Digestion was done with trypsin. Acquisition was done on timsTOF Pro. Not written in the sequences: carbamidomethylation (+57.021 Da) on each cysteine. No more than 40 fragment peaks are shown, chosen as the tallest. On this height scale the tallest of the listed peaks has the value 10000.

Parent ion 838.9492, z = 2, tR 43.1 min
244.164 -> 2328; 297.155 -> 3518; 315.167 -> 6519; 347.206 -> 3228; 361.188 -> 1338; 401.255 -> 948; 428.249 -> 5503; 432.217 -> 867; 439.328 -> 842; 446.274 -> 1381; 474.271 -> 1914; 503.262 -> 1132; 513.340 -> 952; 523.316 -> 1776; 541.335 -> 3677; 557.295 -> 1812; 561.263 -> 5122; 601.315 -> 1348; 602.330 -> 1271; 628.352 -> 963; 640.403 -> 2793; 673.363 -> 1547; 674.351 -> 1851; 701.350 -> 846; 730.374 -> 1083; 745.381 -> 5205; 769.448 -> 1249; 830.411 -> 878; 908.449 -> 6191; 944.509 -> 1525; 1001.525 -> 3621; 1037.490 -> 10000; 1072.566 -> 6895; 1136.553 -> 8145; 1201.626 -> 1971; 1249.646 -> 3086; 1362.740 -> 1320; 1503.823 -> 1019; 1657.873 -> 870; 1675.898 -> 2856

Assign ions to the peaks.
432.217 (y3 +QER) | 561.263 (y4 +E) | 674.351 (y5 +I) | 745.381 (y6 +A) | 908.449 (y7 +Y) | 1037.490 (y8 +E) | 1136.553 (y9 +V) | 1249.646 (y10 +L) | 1362.740 (y11 +L) | 315.167 (b3 +NSI) | 428.249 (b4 +L) | 541.335 (b5 +L) | 640.403 (b6 +V) | 769.448 (b7 +E) | 673.363 (y11-NH3 2+) | 297.155 (b3-H2O) | 523.316 (b5-H2O) | 513.340 (a5) | 439.328 (internal-ILLV)

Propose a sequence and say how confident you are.
NSILLVEYAIEQER, probability 99%
Probably co-isolated: LGGFVQAGPDFIDIPK, charge 2, m/z 837.45; its peaks: 244.164 (y2) | 474.271 (b5) | 602.330 (b6) | 944.509 (y8) | 1001.525 (y9) | 1072.566 (y10)